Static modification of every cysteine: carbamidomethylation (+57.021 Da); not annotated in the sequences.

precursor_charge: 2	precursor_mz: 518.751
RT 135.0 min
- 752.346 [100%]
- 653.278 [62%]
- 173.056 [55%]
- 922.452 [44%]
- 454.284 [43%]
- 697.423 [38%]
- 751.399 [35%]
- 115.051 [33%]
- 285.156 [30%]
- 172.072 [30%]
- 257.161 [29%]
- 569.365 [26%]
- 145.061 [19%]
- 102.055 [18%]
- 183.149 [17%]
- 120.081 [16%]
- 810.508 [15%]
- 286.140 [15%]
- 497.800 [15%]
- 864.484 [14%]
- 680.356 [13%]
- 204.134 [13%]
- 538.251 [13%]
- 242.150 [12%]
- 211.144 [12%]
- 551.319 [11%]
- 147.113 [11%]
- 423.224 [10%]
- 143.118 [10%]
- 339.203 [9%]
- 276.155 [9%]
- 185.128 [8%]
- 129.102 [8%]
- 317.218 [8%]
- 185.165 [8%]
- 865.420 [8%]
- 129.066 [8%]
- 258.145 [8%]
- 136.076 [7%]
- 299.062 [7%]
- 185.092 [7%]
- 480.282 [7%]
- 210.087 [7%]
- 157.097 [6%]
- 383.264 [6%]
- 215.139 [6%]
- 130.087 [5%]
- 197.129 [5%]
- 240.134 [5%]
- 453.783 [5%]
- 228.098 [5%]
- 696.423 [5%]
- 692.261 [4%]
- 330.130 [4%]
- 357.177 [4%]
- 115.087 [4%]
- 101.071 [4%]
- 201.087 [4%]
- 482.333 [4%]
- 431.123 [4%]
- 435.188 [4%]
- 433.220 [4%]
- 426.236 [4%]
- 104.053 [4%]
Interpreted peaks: 147.11: y1; 276.16: y2; 423.22: y3; 538.25: y4; 653.28: y5; 752.35: y6; 433.22: y7++; 922.45: y8; 115.05: b1; 172.07: b2; 285.16: b3; 129.10: y1-H2O; 130.09: y1-NH3; 258.15: y2-H2O; 257.16: a3; 330.13: VDD internal; 102.06: imm(E); 120.08: imm(F)
Possible peptides:
1. (carb)-AGLVDDFEK: very high
PTMs: carbamylation on the N-terminus
Formula: C45H69N11O17
Monoisotopic mass: 1035.4873 Da
Share of listed intensity explained: 45%
Neutral mass: 1035.487 Da
Residues whose order the peaks leave open: none

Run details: The sample was taken from Homo sapiens. Digestion was done with trypsin. The spectra were recorded with HCD fragmentation.